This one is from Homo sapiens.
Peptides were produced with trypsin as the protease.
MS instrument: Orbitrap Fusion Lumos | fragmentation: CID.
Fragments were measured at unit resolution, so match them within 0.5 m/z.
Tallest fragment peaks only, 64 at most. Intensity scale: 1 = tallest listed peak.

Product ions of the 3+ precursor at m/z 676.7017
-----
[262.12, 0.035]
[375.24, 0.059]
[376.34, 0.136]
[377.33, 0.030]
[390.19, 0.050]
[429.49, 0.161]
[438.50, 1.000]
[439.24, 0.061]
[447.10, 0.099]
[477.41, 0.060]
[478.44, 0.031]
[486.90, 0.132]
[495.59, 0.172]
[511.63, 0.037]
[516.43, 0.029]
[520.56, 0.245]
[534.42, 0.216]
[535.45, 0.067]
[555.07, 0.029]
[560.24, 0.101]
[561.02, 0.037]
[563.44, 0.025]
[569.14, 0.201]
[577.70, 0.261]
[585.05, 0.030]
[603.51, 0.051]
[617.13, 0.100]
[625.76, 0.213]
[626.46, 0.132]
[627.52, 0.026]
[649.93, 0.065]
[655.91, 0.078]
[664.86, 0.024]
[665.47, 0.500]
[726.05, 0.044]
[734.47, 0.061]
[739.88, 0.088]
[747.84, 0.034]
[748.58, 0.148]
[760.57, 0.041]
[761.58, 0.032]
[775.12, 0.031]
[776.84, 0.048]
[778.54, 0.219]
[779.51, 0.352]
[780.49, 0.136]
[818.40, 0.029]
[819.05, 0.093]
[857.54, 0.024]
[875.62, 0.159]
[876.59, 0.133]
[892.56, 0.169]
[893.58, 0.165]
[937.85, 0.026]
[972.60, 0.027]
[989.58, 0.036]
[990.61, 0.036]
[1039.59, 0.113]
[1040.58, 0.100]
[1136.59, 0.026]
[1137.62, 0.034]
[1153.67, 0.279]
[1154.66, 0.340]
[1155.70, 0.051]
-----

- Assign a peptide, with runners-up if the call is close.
  [+229.1629]-SFDTVIM[+15.9949]NPPFGTK[+229.1629] [near certain, 99%]

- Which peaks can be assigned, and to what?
  * 376.34 = y1
* 477.41 = y2
* 534.42 = y3
* 778.54 = y5
* 875.62 = y6
* 438.50 = y6 2+
* 989.58 = y7
* 495.59 = y7 2+
* 569.14 = y8 2+
* 779.51 = b5
* 892.56 = b6
* 1039.59 = b7
* 520.56 = b7 2+
* 1153.67 = b8
* 577.70 = b8 2+
* 516.43 = y3-H2O
* 760.57 = y5-H2O
* 857.54 = y6-H2O
* 972.60 = y7-NH3
* 665.47 = b10-H2O 2+
* 617.13 = b9-H2O 2+ or y9-NH3 2+
* 625.76 = y9 2+ or b9 2+
* 377.33 = y1 isotope
* 535.45 = y3 isotope
* 780.49 = b5 isotope

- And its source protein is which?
  rRNA N(6)-adenosine-methyltransferase METTL5 (METTL5, Q9NRN9), residues 119 to 132.